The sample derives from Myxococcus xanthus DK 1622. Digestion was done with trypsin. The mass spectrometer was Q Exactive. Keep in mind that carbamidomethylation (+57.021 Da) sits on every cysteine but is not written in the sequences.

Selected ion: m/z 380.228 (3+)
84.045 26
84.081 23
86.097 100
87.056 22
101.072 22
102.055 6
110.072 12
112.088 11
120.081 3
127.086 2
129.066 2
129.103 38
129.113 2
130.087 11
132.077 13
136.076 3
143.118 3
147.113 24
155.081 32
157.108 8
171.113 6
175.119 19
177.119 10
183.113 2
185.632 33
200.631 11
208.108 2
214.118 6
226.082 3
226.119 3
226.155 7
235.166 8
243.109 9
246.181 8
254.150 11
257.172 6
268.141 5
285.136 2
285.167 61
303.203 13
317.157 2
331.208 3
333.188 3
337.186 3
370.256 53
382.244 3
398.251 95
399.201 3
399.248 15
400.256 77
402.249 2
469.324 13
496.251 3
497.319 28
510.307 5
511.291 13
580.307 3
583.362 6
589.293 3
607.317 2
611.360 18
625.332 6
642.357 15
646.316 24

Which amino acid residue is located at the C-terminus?
Lysine, symbol K.

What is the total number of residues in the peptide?
Residues: 10.

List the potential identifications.
RQIVNQPGVK
Confidence: near certain

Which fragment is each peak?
{"86.097": "immonium L/I", "398.251": "b3", "400.256": "y4", "285.167": "b2", "370.256": "a3", "129.103": "y1-H2O", "155.081": "int. PG", "497.319": "b4", "84.045": "immonium Q-NH3", "147.113": "y1", "84.081": "immonium K-NH3", "101.072": "immonium Q", "87.056": "immonium N", "611.360": "b5", "642.357": "y6", "303.203": "y3", "469.324": "a4", "511.291": "y5-NH3", "200.631": "y4++", "254.150": "int. PGV", "130.087": "y1-NH3", "112.088": "immonium R-NH3", "243.109": "int. NQ", "246.181": "y2", "257.172": "a2", "214.118": "int. VN", "625.332": "y6-NH3", "268.141": "b2-NH3", "226.119": "int. QP", "382.244": "y4-H2O", "129.113": "a1", "127.086": "int. PG-CO"}